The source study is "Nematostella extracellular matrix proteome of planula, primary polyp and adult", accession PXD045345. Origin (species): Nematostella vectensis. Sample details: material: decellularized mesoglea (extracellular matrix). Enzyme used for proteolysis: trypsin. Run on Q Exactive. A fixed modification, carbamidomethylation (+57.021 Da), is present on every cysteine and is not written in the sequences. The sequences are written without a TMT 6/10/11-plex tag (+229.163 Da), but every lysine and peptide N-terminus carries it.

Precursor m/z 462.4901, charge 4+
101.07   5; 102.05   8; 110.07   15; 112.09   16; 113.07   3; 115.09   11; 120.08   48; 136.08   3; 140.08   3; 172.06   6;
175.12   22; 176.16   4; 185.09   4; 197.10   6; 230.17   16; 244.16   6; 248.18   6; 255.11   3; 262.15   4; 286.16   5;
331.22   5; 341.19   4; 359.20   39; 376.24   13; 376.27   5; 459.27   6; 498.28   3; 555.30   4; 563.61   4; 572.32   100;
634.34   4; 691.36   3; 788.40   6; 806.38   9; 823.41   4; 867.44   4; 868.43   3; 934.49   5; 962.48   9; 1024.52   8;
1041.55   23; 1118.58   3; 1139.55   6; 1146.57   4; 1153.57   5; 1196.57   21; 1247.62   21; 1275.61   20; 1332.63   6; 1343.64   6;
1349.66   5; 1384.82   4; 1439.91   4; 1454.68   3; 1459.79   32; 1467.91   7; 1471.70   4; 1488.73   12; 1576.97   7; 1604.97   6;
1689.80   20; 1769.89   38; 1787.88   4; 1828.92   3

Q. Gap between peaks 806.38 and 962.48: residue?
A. The spacing of 156.10 matches arginine (R), whose residue mass is 156.10.

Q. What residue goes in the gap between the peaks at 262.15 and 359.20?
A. The gap comes to 97.05. The residue that fits is proline (P), residue mass 97.05.

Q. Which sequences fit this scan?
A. EQFGDRPSEGRPSR
Est. probability: 99%

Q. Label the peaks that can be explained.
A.
ion	m/z
imm Q	101.07
imm E	102.05
imm R-NH3	112.09
imm F	120.08
y1+	175.12
internal-PS	185.09
tag ion	230.17
y2+	262.15
a1+	331.22
y3-H2O+	341.19
y3+	359.20
a2+	459.27
y4-NH3+	498.28
y5-NH3+	555.30
y5+	572.32
b3+	634.34
b4+	691.36
y7+	788.40
b5+	806.38
y8-H2O+	867.44
y8-NH3+	868.43
a6+	934.49
b6+	962.48
y9-NH3+	1024.52
y9+	1041.55
a8+	1118.58
y10-NH3+	1139.55
b8+	1146.57
y11-NH3+	1196.57
a9+	1247.62
b9+	1275.61
b10+	1332.63
y12-NH3+	1343.64
b11-NH3+	1471.70
b11+	1488.73